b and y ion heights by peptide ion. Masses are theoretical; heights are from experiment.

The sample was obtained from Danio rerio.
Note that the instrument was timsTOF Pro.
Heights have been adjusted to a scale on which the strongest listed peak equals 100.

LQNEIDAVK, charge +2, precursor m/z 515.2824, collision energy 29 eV
242.15,11[b2] 246.18,12[y2] 317.22,23[y3] 356.19,13[b3] 432.25,44[y4]
485.24,13[b4] 545.33,32[y5] 598.32,10[b5] 674.37,41[y6] 713.35,9[b6]
784.38,15[b7] 788.41,100[y7] 883.45,7[b8] 916.47,19[y8]

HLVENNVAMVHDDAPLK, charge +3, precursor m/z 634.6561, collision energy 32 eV
251.15,48[b2] 260.20,77[y2] 350.22,62[b3] 354.18,68[b6 2+] 357.25,71[y3]
398.20,48[y7 2+] 403.71,61[b7 2+] 428.29,60[y4] 439.23,9[b8 2+] 447.74,79[y8 2+]
479.26,10[b4] 504.75,71[b9 2+] 513.26,43[y9 2+] 543.31,41[y5] 548.78,52[y10 2+]
593.30,73[b5] 598.31,64[y11 2+] 622.81,35[b11 2+] 655.33,59[y12 2+] 658.34,62[y6]
680.33,43[b12 2+] 707.35,11[b6] 712.35,50[y13 2+] 737.84,47[b13 2+] 773.36,42[b14 2+]
776.87,40[y14 2+] 795.40,46[y7] 806.42,29[b7] 821.89,25[b15 2+] 826.41,100[y15 2+]
877.45,47[b8] 878.43,45[b16 2+] 882.95,31[y16 2+] 894.47,33[y8] 1008.49,57[b9]
1025.51,34[y9] 1096.55,44[y10] 1107.56,35[b10] 1195.61,23[y11]

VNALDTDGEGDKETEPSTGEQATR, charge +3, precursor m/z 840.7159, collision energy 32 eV
214.12,36[b2] 285.16,52[b3] 347.20,19[y3] 398.24,32[b4] 473.73,100[y9 2+]
475.26,27[y4] 513.27,9[b5] 538.25,12[y10 2+] 614.31,26[b6] 661.33,38[y6]
672.80,49[b13 2+] 717.35,48[y13 2+] 723.32,18[b14 2+] 729.34,35[b7] 762.37,8[y7]
774.86,24[y14 2+] 786.36,23[b8] 787.84,42[b15 2+] 803.37,47[y15 2+] 836.37,62[b16 2+]
849.41,22[y8] 867.89,33[y16 2+] 879.89,25[b17 2+] 896.40,48[y17 2+] 915.41,33[b9]
930.41,16[b18 2+] 946.46,42[y9] 953.92,35[y18 2+] 958.92,32[b19 2+] 1004.44,22[y19 2+]
1061.95,20[y20 2+] 1075.50,22[y10] 1087.45,7[b11] 1118.50,49[y21 2+] 1154.01,38[y22 2+]
1176.55,31[y11] 1211.04,42[y23 2+]

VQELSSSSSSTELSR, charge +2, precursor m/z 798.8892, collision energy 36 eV
228.13,16[b2] 262.15,12[y2] 357.18,100[b3] 375.24,9[y3] 470.26,19[b4]
504.28,15[y4] 557.29,22[b5] 605.33,10[y5] 644.32,6[b6] 692.36,18[y6]
731.36,6[b7] 779.39,31[y7] 818.39,5[b8] 866.42,18[y8] 905.42,2[b9]
953.45,31[y9] 1040.49,37[y10] 1127.52,38[y11] 1240.60,15[y12] 1369.64,3[y13]

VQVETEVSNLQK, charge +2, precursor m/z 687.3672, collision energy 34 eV
228.13,100[b2] 327.20,32[b3] 456.25,33[b4] 502.30,22[y4] 557.29,8[b5]
589.33,45[y5] 686.34,44[b6] 688.40,37[y6] 817.44,44[y7] 872.44,38[b8]
918.49,44[y8] 1047.53,9[y9] 1146.60,34[y10]

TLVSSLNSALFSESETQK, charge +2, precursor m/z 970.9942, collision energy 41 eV
215.14,19[b2] 275.17,59[y2] 314.21,56[b3] 376.22,32[y3] 401.24,66[b4]
488.27,60[b5] 505.26,100[y4] 592.29,69[y5] 601.36,65[b6] 715.40,29[b7]
721.34,44[y6] 802.43,29[b8] 808.37,47[y7] 873.47,26[b9] 955.44,65[y8]
986.55,47[b10] 1068.52,34[y9] 1139.56,78[y10] 1220.65,26[b12] 1226.59,31[y11]
1340.63,34[y12] 1540.75,53[y14] 1627.78,13[y15]

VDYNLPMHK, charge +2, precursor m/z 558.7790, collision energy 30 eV
215.10,3[b2] 284.17,13[y2] 378.17,11[b3] 415.21,11[y3] 492.21,17[b4]
512.26,100[y4] 605.29,12[b5] 625.35,34[y5] 702.35,3[b6] 739.39,38[y6]
902.46,21[y7] 970.45,2[b8] 1017.48,8[y8]

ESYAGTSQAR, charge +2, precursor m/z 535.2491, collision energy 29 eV
380.15,54[b3] 461.25,41[y4] 562.29,81[y5] 609.25,100[b6] 619.32,30[y6]
690.35,86[y7] 853.42,49[y8]

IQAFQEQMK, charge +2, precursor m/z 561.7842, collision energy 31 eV
242.15,15[b2] 278.15,7[y2] 313.19,100[b3] 406.21,49[y3] 460.26,7[b4]
535.25,46[y4] 588.31,5[b5] 663.31,21[y5] 717.36,15[b6] 810.38,70[y6]
881.42,56[y7] 1009.48,12[y8]

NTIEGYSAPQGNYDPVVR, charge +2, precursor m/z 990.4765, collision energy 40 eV
274.19,36[y2] 329.18,43[b3] 373.26,32[y3] 458.22,64[b4] 470.31,100[y4]
515.25,59[b5] 585.34,16[y5] 678.31,15[b6] 748.40,11[y6] 765.34,26[b7]
836.38,46[b8] 862.44,54[y7] 919.46,44[y8] 933.43,60[b9] 1047.52,15[y9]
1061.49,32[b10] 1144.57,95[y10] 1215.61,25[y11] 1302.64,40[y12] 1395.62,11[b13]
1510.64,27[b14] 1607.70,11[b15]

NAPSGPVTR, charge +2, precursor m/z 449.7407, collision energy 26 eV
276.17,10[y2] 283.14,11[b3] 375.24,8[y3] 427.19,7[b5] 472.29,40[y4]
529.31,30[y5] 616.34,66[y6] 713.39,100[y7] 784.43,10[y8]

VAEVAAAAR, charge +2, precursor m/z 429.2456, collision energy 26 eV
300.16,40[b3] 317.19,66[y3] 388.23,40[y4] 399.22,17[b4] 459.27,100[y5]
470.26,9[b5] 541.30,12[b6] 558.34,77[y6] 687.38,71[y7] 758.42,22[y8]

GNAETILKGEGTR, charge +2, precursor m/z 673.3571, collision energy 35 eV
243.11,18[b3] 276.17,3[y2] 333.19,48[y3] 372.15,25[b4] 462.23,12[y4]
473.20,45[b5] 519.25,100[y5] 586.28,15[b6] 647.35,10[y6] 699.37,16[b7]
760.43,42[y7] 827.46,5[b8] 873.52,27[y8] 884.48,9[b9] 974.56,25[y9]
1013.53,2[b10] 1103.61,14[y10] 1171.60,11[b12] 1174.64,18[y11]

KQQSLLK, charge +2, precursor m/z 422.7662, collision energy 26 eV
257.16,42[b2] 260.20,60[y2] 373.28,84[y3] 385.22,37[b3] 460.31,60[y4]
472.25,44[b4] 585.34,73[b5] 588.37,100[y5] 698.42,57[b6] 716.43,33[y6]